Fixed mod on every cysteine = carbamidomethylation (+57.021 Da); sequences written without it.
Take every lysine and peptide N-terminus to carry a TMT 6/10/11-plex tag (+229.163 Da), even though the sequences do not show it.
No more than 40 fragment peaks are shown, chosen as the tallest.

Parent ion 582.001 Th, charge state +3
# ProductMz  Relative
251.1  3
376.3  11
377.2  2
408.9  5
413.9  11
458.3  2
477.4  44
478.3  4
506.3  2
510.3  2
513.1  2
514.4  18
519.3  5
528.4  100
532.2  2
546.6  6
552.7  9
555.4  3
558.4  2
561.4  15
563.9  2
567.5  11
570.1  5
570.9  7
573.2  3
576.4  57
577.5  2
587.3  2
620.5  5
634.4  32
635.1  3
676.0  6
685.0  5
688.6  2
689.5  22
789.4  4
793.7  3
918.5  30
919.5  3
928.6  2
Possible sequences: {"VEETTEHLVTK": "confident"}
PTMs: only the fixed ones | Elemental formula: C71[13C]8H132N16[15N]2O25 | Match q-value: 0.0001 | From protein: Kinesin-like protein KIF11 (KIF11, P52732) | Protein positions: 1035-1045 | Neutral mass: 1742.981 Da | Order taken from the database: V1-E2
Peak annotations: 376.3 = y1; 377.2 = y1+i; 413.9 = y5(2+); 458.3 = b2; 477.4 = y2; 528.4 = b7(2+); 558.4 = y3-H2O; 576.4 = y3; 577.5 = y3+i; 587.3 = b3; 634.4 = b9(2+); 676.0 = b10-H2O(2+); 685.0 = b10(2+); 689.5 = y4; 789.4 = b5; 918.5 = b6; 919.5 = b6+i

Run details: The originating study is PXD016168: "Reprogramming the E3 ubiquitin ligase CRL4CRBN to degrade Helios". Sample origin: Homo sapiens. Recorded for this sample: run type: fraction series; strain: Jurkat; material: cells; health: T-cell acute lymphoblastic leukemia cell line; time: 4 hours; tmt channels: vehicle (DMSO) x3, ALV1 1 µM, ALV2 1 µM; fraction: 17. The protease here was trypsin. These are CID spectra acquired on Orbitrap Fusion Lumos. Fragments were measured at unit resolution, so match them within 0.5 m/z.